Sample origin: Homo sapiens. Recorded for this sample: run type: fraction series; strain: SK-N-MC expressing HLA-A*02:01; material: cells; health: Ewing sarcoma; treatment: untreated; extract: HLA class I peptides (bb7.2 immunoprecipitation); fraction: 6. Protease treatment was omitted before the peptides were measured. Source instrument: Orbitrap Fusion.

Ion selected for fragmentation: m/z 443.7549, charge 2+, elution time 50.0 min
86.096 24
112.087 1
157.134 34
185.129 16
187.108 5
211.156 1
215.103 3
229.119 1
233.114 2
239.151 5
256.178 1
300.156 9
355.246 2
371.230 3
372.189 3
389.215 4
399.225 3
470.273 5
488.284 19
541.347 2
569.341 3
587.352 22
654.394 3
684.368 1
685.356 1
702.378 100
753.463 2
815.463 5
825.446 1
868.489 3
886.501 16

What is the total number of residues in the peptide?
8 residues in total.

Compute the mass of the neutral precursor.
885.495 Da, from (m/z − 1.00728) × 2.

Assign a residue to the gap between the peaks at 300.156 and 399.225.
The match is valine (V): gap 99.069, residue mass 99.068.

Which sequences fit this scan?
ALDVVRVD
Reliability: 0.99

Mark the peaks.
mz,ion
86.096,Imm-L/I
112.087,Imm-R-NH3
157.134,a2
185.129,b2
215.103,y2-H2O
229.119,int. LD
233.114,y2
256.178,int. VR
300.156,b3
355.246,int. VVR
371.230,a4
372.189,y3-NH3
389.215,y3
399.225,b4
470.273,y4-H2O
488.284,y4
569.341,y5-H2O
587.352,y5
654.394,b6
684.368,y6-H2O
685.356,y6-NH3
702.378,y6
753.463,b7
815.463,y7
886.501,prec